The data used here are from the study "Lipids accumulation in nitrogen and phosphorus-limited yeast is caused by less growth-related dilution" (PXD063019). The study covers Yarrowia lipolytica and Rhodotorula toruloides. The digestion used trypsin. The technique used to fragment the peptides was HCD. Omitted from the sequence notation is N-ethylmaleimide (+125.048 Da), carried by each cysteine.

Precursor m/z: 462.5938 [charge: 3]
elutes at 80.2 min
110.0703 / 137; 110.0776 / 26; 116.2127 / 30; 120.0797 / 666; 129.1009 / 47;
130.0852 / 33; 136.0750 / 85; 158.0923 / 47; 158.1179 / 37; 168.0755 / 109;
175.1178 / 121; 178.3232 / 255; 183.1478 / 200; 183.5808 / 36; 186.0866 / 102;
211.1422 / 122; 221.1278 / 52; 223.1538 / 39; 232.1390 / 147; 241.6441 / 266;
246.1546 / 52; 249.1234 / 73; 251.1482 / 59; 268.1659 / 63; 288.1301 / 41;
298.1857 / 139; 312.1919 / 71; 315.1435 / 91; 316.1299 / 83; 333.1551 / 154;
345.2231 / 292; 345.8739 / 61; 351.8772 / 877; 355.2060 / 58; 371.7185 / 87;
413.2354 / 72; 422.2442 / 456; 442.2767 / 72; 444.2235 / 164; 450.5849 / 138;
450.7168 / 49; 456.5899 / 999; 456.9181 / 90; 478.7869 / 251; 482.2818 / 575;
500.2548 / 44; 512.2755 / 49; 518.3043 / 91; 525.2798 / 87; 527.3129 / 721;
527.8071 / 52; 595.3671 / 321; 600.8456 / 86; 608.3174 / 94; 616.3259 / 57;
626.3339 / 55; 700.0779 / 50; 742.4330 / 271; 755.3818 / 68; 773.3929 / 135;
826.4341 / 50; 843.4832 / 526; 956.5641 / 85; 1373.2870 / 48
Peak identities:
y1 +R 175.1178
y2 +G 232.1390
y3 +L 345.2231
y4 +H 482.2818
y4^2 241.6441
y5 +I 595.3671
y5^2 298.1857
y6 +F 742.4330
y6^2 371.7185
y7 +T 843.4832
y7^2 422.2442
y8 +L 956.5641
y8^2 478.7869
y9^2 +P 527.3129
y9^3 351.8772
y10^2 +F 600.8456
b2 +QG 186.0866
b3 +F 333.1551
y7-18^2 413.2354
y9-18^2 518.3043
b2-18 168.0755
b3-18 315.1435
b3-17 316.1299
b5-18 525.2798
b6-18 626.3339
b7-18 773.3929
b9-18^2 512.2755
a2 158.0923
p-18^3 456.5899
p-17^3 456.9181
internal-PL-28 183.1478
internal-PL 211.1422
internal-TF-28 221.1278
internal-IH-28 223.1538
internal-TF 249.1234
internal-IH 251.1482
internal-PLT 312.1919
imm H 110.0703
imm F 120.0797
First choice: QGFPLTFIHLGR
Probability correct: 99%
Other candidates: nothing close
Modifications: none
Molecular formula: C66H100N18O15
Calculated mass: 1384.7616 Da
Error: -1.4 ppm
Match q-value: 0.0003
Measured neutral mass: 1384.760 Da
Order not shown by the fragments: Q1-G2